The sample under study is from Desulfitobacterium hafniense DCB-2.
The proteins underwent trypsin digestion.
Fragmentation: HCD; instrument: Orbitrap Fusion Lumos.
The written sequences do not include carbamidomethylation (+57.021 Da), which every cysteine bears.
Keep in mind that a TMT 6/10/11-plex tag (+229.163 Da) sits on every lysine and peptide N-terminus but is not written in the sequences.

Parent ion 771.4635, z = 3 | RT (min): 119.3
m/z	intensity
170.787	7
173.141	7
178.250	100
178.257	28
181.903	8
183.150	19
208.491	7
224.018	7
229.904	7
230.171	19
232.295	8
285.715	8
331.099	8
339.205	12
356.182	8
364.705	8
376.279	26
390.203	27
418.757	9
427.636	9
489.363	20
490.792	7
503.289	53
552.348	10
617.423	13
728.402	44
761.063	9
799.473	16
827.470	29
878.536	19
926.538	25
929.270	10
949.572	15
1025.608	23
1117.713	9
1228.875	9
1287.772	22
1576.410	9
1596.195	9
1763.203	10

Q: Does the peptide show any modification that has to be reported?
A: No.

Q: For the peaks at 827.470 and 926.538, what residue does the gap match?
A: A gap of 99.068 fits valine (V), residue mass 99.068.

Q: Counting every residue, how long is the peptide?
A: 16 residues in total.

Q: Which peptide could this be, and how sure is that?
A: CIPQVVVPIQAFNQLK (99%)

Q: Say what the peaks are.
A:
b2 503.289
b4 728.402
b5 827.470
b1 390.203
y1 376.279
b6 926.538
b7 1025.608
y9 1287.772
y2 489.363
y5 878.536
tag ion 230.171
a5 799.473
y6 949.572
y3 617.423
int. IPQ 339.205